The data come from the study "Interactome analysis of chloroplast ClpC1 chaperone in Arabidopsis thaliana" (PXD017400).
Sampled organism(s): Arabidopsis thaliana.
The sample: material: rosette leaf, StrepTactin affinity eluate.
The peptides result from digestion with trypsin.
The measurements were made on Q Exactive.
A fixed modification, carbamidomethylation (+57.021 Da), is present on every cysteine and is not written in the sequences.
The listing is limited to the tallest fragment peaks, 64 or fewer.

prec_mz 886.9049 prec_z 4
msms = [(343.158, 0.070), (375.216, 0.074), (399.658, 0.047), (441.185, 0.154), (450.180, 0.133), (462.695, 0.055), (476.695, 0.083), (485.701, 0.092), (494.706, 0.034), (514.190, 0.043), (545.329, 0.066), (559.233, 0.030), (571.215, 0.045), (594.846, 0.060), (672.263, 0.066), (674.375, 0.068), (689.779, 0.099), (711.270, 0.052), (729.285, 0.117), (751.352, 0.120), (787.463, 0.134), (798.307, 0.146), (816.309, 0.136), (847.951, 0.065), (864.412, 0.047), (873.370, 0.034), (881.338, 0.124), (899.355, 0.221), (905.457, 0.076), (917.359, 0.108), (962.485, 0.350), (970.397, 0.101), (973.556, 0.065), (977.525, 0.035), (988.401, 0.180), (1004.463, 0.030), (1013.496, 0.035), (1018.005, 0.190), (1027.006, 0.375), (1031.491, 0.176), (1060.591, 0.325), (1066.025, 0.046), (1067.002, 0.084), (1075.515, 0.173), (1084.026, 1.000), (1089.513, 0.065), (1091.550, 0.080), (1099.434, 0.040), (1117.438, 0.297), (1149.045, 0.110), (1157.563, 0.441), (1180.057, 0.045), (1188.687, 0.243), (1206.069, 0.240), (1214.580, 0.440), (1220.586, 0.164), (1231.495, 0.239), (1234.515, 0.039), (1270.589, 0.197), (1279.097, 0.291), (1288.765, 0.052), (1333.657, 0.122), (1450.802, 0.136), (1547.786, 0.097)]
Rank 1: SSHSDGTGSTAENFNENDEDYVKSSVLEAVEVK, confident
Modifications: none
Chemical formula: C147H226N40O62
Cleavages seen: 21 of 32
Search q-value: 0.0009
Observed mass: 3543.590 Da
Specificity: one end was not made by the enzyme
Annotated peaks: 399.658 b9-H2O^2, 450.180 b10-H2O^2, 485.701 b11-H2O^2, 494.706 b11^2, 514.190 b5, 545.329 y5, 559.233 b12^2, 571.215 b6, 594.846 y11^2, 672.263 b7, 674.375 y6, 689.779 b14^2, 711.270 b8-H2O, 729.285 b8, 787.463 y7, 798.307 b9-H2O, 816.309 b9, 847.951 y15^2, 899.355 b10-H2O, 905.457 y16^2, 917.359 b10, 962.485 y17^2, 970.397 b11-H2O, 973.556 y9, 988.401 b11, 1018.005 y18-H2O^2, 1027.006 y18^2, 1060.591 y10, 1075.515 y19-NH3^2, 1084.026 y19^2, 1099.434 b12-H2O, 1117.438 b12, 1149.045 y20-NH3^2, 1157.563 y20^2, 1188.687 y11, 1206.069 y21-NH3^2, 1214.580 y21^2, 1231.495 b13, 1234.515 b23-NH3^2, 1270.589 y22-NH3^2, 1279.097 y22^2, 1450.802 y13